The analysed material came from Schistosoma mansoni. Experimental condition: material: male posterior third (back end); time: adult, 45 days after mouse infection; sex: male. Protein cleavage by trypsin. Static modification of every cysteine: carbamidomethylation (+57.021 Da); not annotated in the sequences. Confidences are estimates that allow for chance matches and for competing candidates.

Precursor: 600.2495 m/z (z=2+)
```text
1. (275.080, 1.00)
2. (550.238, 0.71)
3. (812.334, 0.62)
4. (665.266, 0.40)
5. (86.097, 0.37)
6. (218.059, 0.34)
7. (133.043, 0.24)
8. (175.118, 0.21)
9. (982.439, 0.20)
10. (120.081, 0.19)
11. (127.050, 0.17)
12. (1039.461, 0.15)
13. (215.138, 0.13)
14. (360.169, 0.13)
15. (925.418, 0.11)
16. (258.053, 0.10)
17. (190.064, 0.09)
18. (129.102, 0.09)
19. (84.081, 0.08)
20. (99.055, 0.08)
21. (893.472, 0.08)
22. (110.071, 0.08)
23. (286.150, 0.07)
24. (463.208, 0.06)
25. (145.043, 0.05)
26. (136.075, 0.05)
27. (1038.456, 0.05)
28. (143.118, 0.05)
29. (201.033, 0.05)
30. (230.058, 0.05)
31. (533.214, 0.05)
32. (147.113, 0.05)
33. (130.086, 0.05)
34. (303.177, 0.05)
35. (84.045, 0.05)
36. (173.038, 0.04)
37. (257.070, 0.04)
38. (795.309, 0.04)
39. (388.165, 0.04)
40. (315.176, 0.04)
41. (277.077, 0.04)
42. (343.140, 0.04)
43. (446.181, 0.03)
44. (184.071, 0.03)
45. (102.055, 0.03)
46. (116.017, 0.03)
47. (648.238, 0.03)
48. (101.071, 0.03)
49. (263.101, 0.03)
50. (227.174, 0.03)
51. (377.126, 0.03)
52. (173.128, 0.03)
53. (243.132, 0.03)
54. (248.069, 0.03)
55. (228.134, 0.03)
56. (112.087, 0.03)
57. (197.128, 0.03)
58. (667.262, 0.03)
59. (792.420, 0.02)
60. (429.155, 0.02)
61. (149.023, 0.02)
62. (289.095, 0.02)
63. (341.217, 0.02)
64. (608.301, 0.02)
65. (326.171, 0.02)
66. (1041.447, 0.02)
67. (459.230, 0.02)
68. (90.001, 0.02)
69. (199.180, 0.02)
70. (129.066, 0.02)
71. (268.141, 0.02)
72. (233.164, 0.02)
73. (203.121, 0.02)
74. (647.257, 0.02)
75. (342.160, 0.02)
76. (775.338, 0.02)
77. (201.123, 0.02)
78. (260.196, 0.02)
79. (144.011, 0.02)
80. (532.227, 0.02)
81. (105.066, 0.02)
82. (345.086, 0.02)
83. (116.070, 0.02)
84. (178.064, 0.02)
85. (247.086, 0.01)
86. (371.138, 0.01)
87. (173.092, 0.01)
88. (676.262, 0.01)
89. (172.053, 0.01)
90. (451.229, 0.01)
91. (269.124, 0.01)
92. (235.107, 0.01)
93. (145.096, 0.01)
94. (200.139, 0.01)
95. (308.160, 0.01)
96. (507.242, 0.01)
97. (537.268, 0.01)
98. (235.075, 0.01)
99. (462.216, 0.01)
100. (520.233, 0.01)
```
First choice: CGGLFDSCQR
Chance of being right: 99%
Elemental formula: C47H74N16O17S2
Theoretical neutral mass: 1198.4859 Da
Share of listed intensity explained: 71%
Cleavages seen: 9 of 9
Taxon: Schistosoma mansoni
Measured neutral mass: 1198.484 Da
Ions assigned: 275.080: b3, 550.238: y4, 812.334: y6, 665.266: y5, 86.097: imm L/I, 218.059: b2, 133.043: a1, 175.118: y1, 982.439: y8, 120.081: imm F, 1039.461: y9, 360.169: a4, 925.418: y7, 190.064: a2, 286.150: y2-NH3, 463.208: y3, 230.058: int(SC-H2O), 533.214: y4-NH3, 303.177: y2, 84.045: imm Q-NH3, 257.070: b3-H2O, 795.309: y6-NH3, 388.165: b4, 446.181: y3-NH3, 648.238: y5-NH3, 101.071: imm Q, 263.101: int(FD), 248.069: int(SC), 228.134: int(GGL), 112.087: imm R-NH3, 289.095: int(CQ), 647.257: y5-H2O, 532.227: y4-H2O, 247.086: a3, 235.107: int(FD-CO), 520.233: y9^2